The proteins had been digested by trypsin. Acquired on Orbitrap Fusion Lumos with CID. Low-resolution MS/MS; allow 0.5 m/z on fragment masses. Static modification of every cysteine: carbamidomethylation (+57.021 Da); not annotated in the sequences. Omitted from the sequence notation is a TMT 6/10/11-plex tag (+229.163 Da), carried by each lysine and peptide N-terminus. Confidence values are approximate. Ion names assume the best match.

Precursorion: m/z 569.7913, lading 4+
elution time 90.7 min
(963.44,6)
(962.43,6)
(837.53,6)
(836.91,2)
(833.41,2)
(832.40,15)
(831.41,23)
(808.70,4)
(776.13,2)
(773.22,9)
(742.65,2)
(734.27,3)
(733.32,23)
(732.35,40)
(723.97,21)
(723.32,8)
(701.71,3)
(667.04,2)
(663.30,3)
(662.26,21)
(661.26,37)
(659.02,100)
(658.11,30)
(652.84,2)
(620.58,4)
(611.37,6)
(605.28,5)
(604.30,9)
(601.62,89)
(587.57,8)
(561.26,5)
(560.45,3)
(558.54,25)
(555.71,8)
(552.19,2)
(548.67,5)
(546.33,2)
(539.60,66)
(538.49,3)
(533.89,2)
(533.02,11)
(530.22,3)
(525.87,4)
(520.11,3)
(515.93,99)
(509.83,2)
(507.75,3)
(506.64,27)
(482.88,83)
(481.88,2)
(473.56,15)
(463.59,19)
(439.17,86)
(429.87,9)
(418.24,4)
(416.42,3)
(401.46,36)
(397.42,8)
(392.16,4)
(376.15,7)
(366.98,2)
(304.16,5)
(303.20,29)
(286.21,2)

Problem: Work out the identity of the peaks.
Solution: 659.02 b15+++ | 515.93 b11+++ | 601.62 b8++ | 439.17 b9+++ | 482.88 b10+++ | 539.60 b12+++ | 732.35 y6 | 661.26 y5 | 401.46 b8+++ | 658.11 b9++ | 303.20 y2 | 558.54 b13+++ | 733.32 y6 iso1 | 831.41 y7 | 662.26 y5 iso1 | 832.40 y7 iso1 | 533.02 b7++ | 604.30 y4 | 773.22 b11++ | 723.32 b10++ | 962.43 y8 | 605.28 y4 iso1 | 418.24 y3 | 538.49 y9++ | 286.21 y2-NH3

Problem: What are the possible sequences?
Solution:
#1 YREDLSAHLMVAGWDQR: 99%